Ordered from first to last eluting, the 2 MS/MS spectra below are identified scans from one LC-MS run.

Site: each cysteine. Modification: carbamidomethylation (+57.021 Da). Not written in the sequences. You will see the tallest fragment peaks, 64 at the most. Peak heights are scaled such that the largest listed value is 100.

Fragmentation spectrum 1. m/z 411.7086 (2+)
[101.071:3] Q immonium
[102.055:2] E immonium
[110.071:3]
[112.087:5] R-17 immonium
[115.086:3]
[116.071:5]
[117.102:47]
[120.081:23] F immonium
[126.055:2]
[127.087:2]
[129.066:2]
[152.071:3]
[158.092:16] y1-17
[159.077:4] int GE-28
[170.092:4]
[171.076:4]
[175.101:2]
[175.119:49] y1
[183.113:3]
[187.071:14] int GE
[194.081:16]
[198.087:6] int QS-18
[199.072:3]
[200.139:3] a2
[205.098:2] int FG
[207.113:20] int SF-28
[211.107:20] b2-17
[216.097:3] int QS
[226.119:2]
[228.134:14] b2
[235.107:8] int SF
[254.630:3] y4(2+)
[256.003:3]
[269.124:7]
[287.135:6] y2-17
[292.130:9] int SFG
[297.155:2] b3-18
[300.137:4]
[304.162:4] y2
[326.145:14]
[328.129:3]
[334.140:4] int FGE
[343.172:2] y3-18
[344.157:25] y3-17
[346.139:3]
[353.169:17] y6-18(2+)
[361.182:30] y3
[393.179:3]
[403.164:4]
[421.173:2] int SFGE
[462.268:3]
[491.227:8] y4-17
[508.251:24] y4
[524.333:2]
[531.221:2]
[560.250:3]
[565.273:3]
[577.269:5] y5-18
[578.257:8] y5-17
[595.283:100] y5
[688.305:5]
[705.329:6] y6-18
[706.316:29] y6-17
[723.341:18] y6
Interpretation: VQSFGER
Estimated confidence: 0.99
Monoisotopic mass: 821.4032 Da; Bond coverage: 6 of 6

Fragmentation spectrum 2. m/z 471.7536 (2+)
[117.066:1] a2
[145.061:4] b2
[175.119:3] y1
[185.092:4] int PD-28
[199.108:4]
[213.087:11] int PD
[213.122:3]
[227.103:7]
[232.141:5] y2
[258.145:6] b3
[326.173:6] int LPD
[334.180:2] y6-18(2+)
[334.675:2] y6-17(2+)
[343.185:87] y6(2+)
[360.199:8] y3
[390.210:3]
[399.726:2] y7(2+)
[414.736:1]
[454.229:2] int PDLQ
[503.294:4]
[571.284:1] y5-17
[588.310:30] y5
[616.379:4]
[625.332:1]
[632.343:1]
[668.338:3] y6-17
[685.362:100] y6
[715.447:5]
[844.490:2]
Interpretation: SGLPDLQGR
Estimated confidence: 0.99
Monoisotopic mass: 941.4930 Da; Bond coverage: 6 of 8

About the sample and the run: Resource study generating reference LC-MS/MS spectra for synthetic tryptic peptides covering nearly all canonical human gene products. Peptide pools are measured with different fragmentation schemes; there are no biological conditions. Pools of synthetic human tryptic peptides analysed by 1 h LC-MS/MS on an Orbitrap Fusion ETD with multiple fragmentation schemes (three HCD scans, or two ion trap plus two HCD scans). Sample details: run type: standard. Fragmentation mode: HCD. No biological sample was used; the peptides were synthesised.